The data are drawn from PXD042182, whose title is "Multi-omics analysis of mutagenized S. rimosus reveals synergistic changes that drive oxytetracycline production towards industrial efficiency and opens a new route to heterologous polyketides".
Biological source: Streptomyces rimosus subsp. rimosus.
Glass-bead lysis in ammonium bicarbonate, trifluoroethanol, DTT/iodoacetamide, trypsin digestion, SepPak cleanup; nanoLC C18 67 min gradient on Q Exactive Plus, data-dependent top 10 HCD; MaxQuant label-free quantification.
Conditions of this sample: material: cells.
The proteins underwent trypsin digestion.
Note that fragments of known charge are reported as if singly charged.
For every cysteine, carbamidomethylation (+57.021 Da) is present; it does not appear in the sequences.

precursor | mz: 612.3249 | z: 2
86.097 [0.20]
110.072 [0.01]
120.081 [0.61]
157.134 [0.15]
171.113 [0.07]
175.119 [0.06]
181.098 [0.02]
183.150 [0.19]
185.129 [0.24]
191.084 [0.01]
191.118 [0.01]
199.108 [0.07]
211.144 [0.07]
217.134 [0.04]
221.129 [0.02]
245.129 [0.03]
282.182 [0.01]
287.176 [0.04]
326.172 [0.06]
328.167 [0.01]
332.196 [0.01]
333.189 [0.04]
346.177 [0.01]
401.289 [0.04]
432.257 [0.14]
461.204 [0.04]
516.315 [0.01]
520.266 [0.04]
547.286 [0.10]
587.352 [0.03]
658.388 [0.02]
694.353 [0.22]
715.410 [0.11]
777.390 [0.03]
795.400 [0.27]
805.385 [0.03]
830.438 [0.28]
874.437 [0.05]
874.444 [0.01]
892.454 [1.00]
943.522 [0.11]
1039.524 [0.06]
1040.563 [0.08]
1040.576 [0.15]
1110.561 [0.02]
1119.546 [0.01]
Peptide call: LAFPTFDVSAR, probability 99%
Chemical formula: C57H86N14O16
Mass error: +0.5 ppm
Matched intensity: 72%
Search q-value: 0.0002
Source protein: LL-diaminopimelate aminotransferase (dapL1, A0ABY3YSN7)
Residues: 115-125
Taxon: Streptomyces rimosus
Observed mass: 1222.635 Da
Order not fixed by the main ion series: S9-A10
Annotation:
ion	m/z
y(1) +R	175.12
y(3) +SA	333.19
y(4) +V	432.26
y(5) +D	547.29
y(6) +F	694.35
y(7) +T	795.40
y(8) +P	892.45
y(9) +F	1039.52
y(9)++	520.27
y(10) +A	1110.56
b(2) +LA	185.13
b(3) +F	332.20
y(7)-H2O	777.39
y(8)-H2O	874.44
a(2)	157.13
int. PT-CO	171.11
int. PT-H2O	181.10
int. PT	199.11
int. FP-CO	217.13
int. FP	245.13
int. FPT-H2O	328.17
int. FPT	346.18
int. PTFD	461.20
immonium L/I	86.10
immonium F	120.08